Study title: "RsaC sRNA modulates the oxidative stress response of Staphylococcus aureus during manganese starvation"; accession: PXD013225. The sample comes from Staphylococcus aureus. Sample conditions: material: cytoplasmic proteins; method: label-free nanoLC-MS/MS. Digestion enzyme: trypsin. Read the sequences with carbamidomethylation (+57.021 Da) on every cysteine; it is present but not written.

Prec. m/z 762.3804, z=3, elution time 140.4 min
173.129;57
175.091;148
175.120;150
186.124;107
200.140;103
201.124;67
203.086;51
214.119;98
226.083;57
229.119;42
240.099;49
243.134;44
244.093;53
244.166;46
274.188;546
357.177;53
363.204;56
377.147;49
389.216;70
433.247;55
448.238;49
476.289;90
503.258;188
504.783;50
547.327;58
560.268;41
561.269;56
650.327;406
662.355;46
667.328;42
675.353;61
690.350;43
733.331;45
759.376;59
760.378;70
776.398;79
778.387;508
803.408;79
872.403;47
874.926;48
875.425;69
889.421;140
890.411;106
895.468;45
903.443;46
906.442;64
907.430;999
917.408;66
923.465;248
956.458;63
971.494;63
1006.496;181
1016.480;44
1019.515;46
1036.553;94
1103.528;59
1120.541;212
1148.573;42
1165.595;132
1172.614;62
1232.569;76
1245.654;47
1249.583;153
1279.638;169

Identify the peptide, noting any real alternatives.
AKYIADNFLENVEQFNDVR
Match confidence: almost certain

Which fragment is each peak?
y1 (175.12), y2 (274.19), y3 (389.22), y4 (503.26), y5 (650.33), y6 (778.39), y7 (907.43), y8 (1006.50), y9 (1120.54), y10 (1249.58), b2 (200.14), b3 (363.20), b4 (476.29), b5 (547.33), b6 (662.36), b7 (776.40), b8 (923.47), b9 (1036.55), b10 (1165.60), b11 (1279.64), y6-18 (760.38), y7-18 (889.42), y7-17 (890.41), y10-17 (1232.57), b7-17 (759.38), b8-17 (906.44), b9-17 (1019.52), b10-17 (1148.57), a8 (895.47), internal NV-28 (186.12), internal VE-28 (201.12), internal NV (214.12), internal EN-18 (226.08), internal VE (229.12), internal LE (243.13), internal EN (244.09), internal LEN (357.18), internal DNF (377.15)

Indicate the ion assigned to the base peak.
m/z 907.430: y7, the last 7 residues (EQFNDVR), charge 1+.

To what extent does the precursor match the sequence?
The expected m/z is 762.3781, making the error +3.0 ppm.

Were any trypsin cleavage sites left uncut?
After K2; 1 in total.

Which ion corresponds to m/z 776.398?
m/z 776.398 is identified as b7, representing the first 7 residues (AKYIADN), charge 1+.